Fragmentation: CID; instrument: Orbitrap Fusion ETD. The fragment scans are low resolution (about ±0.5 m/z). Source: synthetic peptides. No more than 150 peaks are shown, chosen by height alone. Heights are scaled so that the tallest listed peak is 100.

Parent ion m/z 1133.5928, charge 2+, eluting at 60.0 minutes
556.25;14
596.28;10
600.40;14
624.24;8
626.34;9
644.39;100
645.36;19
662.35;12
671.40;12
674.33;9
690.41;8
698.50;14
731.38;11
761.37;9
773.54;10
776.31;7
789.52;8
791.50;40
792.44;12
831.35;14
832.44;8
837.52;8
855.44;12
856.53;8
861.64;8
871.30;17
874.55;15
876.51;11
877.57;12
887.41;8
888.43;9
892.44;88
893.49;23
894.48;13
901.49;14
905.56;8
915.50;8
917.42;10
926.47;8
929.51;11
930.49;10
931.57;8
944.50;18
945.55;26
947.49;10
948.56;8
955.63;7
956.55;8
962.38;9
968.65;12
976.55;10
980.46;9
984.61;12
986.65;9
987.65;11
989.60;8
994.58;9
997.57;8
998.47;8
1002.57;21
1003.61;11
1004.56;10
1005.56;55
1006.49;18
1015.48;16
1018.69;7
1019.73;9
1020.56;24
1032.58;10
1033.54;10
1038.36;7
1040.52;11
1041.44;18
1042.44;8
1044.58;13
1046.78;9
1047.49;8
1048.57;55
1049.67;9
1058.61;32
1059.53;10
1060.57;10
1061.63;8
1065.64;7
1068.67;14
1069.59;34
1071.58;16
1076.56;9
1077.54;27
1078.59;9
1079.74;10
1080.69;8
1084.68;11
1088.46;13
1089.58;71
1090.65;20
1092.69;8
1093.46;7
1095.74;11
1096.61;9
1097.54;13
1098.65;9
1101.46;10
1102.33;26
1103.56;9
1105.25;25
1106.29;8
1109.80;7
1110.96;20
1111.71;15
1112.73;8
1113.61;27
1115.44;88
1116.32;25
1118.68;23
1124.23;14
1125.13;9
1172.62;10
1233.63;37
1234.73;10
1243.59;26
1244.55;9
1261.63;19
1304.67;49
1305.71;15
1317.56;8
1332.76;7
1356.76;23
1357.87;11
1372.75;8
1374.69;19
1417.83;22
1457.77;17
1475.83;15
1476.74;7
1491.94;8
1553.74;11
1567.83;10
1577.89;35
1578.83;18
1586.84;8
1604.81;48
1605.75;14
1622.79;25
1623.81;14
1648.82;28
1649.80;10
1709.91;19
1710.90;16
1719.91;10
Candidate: FLGAGTAAC(cam)IADLITFPLDTAK [99%]
Molecular formula: C103H164N24O31S
Share of listed intensity explained: 37%
Neutral mass: 2265.171 Da
Order not fixed by the main ion series: F1-T6, P17-K22
Fragment annotation: 626.34 is y6-H2O; 644.39 is y6; 645.36 is y6 M+1; 671.40 is b8-H2O; 789.52 is y14^2+; 791.50 is y7; 792.44 is y7 M+1; 831.35 is b9-H2O; 832.44 is b9-H2O M+1; 892.44 is y8; 893.49 is y8 M+1; 944.50 is b10-H2O; 962.38 is b10; 1005.56 is y9; 1006.49 is y9 M+1; 1015.48 is b11-H2O; 1033.54 is b11; 1118.68 is y10; 1233.63 is y11; 1234.73 is y11 M+1; 1243.59 is b13-H2O; 1244.55 is b13-H2O M+1; 1261.63 is b13; 1304.67 is y12; 1305.71 is y12 M+1; 1374.69 is b14; 1417.83 is y13; 1577.89 is y14; 1578.83 is y14 M+1; 1604.81 is b16-H2O; 1605.75 is b16-H2O M+1; 1622.79 is b16; 1623.81 is b16 M+1; 1648.82 is y15; 1649.80 is y15 M+1; 1719.91 is y16